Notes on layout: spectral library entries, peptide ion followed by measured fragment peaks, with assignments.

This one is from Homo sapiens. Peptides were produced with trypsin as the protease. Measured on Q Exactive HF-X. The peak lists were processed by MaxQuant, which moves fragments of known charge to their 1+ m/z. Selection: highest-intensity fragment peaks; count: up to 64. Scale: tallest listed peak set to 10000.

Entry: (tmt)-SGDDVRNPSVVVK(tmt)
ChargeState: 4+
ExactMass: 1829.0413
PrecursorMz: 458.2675
mz: [101.071, 102.055, 110.071, 120.081, 165.102, 171.149, 175.119, 181.061, 213.773, 226.082, 230.170, 248.180, 276.134, 280.129, 343.254, 370.220, 376.275, 437.226, 441.931, 475.344, 489.250, 489.360, 523.344, 526.309, 543.323, 554.303, 564.285, 574.412, 595.340, 604.277, 612.344, 625.377, 652.387, 673.480, 819.569, 851.501, 859.447, 945.495, 947.628, 956.460, 973.489, 1016.649, 1063.675, 1072.525, 1084.688, 1111.567, 1129.579, 1139.563, 1157.574, 1195.720, 1198.637, 1213.729, 1218.790, 1228.647, 1238.631, 1256.642, 1324.764, 1327.714, 1329.881, 1341.788, 1355.709, 1373.907, 1453.819, 1488.857]
I: [266, 430, 1464, 2269, 291, 615, 612, 302, 268, 338, 2493, 1459, 213, 1017, 285, 273, 6636, 244, 446, 5024, 720, 256, 336, 284, 226, 339, 210, 1475, 238, 3093, 416, 492, 218, 260, 396, 651, 1148, 751, 1150, 487, 3557, 321, 206, 265, 1782, 294, 2542, 2358, 4373, 279, 246, 987, 5098, 4355, 279, 1831, 1226, 407, 248, 439, 336, 10000, 343, 706]
label: [null, null, null, null, null, null, null, null, null, null, "whole tag", null, null, null, null, "int VRN", "y1", null, null, "y2", "b3", null, null, null, null, null, null, "y3", null, "b4", null, null, null, "y4", null, null, "b6", "a7", null, "b7-NH3", "b7", null, null, null, null, null, "a9", "b9-H2O", "b9", null, null, null, null, "a10", "b10-H2O", "b10", null, "a11", null, null, "b11", null, null, null]
Estimated confidence: confident, 99%